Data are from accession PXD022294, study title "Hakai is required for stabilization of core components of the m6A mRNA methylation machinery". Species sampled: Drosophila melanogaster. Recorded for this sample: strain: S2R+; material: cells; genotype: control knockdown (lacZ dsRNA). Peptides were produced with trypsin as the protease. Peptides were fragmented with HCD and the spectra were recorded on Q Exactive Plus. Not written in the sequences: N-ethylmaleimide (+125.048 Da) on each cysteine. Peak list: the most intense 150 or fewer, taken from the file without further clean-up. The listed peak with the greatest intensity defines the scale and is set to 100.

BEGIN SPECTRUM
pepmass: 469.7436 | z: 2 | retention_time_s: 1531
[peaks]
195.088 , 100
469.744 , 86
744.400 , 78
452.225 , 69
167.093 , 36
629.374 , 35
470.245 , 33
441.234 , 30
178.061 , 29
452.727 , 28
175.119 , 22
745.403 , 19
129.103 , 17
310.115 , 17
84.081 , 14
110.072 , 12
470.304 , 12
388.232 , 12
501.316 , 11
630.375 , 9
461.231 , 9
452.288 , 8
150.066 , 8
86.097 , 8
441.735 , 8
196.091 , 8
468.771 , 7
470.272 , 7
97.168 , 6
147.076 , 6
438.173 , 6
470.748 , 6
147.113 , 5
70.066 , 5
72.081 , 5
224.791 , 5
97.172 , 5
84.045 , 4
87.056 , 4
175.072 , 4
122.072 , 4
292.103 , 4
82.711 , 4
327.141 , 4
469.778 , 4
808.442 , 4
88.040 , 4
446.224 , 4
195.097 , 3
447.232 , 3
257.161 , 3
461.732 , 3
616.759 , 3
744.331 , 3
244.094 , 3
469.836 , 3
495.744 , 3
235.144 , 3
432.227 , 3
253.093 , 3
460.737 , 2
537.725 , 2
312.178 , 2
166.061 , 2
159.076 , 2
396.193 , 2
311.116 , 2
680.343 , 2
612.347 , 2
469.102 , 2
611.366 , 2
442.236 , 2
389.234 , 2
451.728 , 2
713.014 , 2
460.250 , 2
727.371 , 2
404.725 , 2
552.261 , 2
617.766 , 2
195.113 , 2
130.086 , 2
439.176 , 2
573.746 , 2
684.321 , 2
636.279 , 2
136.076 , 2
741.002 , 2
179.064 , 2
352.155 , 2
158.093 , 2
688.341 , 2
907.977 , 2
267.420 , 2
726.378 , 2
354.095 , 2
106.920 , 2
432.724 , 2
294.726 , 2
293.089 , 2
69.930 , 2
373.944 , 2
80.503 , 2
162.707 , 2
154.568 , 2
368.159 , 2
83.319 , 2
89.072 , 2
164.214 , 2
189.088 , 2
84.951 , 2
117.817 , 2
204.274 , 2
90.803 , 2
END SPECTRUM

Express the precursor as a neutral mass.
Neutral mass = 2 × (m/z − 1.00728) = 937.473 Da.

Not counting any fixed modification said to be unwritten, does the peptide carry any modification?
None to report.

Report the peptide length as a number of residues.
Number of residues: 8.

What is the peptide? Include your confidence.
GHDQLNVR, 99%

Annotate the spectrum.
immonium V	72.081
immonium Q-17	84.045
immonium L/I	86.097
immonium N	87.056
immonium D	88.040
immonium H	110.072
y1-17	158.093
a2	167.093
y1	175.119
b2	195.088
b2 iso1	196.091
internal DQ	244.094
internal HD	253.093
y2-17	257.161
b3-18	292.103
b3	310.115
b3 iso1	311.116
y3	388.232
y3 iso1	389.234
y7-18(2+)	432.227
b4	438.173
b4 iso1	439.176
y7(2+)	441.234
y7(2+) iso1	441.735
y7(2+) iso2	442.236
p-18(2+)	460.737
p-17(2+)	461.231
p-17(2+) iso1	461.732
p(2+)	469.744
p(2+) iso1	470.245
p(2+) iso2	470.748
y4	501.316
y5-17	612.347
y5	629.374
y5 iso1	630.375
y6-17	727.371
y6	744.400
y6 iso1	745.403

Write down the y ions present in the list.
y1, y3, y4, y5, y6 and y7.

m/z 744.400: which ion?
The peak at m/z 744.400 belongs to y6, i.e. the last 6 residues (DQLNVR), charge 1+.

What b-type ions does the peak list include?
b2, b3 and b4.

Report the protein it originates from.
Lethal(2) giant larvae protein (l(2)gl, P08111), residues 565 to 572.